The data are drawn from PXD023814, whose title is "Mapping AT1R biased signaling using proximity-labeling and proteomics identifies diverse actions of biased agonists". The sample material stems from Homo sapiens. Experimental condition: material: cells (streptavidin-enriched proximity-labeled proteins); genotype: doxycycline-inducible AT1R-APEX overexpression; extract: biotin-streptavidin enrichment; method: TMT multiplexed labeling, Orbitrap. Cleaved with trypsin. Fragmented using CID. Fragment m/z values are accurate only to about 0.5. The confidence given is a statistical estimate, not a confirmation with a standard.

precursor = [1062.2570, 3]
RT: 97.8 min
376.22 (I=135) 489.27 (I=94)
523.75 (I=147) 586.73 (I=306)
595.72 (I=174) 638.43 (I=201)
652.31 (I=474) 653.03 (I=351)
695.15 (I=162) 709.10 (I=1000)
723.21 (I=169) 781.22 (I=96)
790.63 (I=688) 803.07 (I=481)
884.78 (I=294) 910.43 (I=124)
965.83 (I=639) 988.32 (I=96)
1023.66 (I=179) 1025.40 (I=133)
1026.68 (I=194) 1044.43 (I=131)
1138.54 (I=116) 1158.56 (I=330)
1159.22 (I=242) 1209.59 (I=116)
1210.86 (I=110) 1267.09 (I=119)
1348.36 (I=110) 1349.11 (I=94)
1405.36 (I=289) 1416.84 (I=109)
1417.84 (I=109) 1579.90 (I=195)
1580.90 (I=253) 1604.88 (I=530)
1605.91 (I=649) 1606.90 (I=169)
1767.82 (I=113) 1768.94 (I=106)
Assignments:
m/z 376.22: y1+
m/z 489.27: y2+
m/z 652.31: y3+
m/z 781.22: y4+
m/z 910.43: y5+
m/z 1025.40: y6+
m/z 1138.54: y7+
m/z 1209.59: y8+
m/z 1605.91: y12+
m/z 803.07: y12++
m/z 884.78: y13++
m/z 1026.68: y16++
m/z 723.21: b4+
m/z 523.75: b7++
m/z 595.72: b9++
m/z 1416.84: b11+
m/z 709.10: b11++
m/z 1579.90: b12+
m/z 790.63: b12++
m/z 988.32: b16++
m/z 1267.09: b21++
m/z 1405.36: b23++ or y23-H2O++
m/z 1417.84: b11+ 13C
m/z 1606.90: y12+ 13C
Suggested sequence: (+229.16)-QVEHPLLSGLLYPGLQ(+0.98)ALDEEYLK(+229.16) (prob. 75%); or something else (prob. 25%)
Neutral mass: 3183.749 Da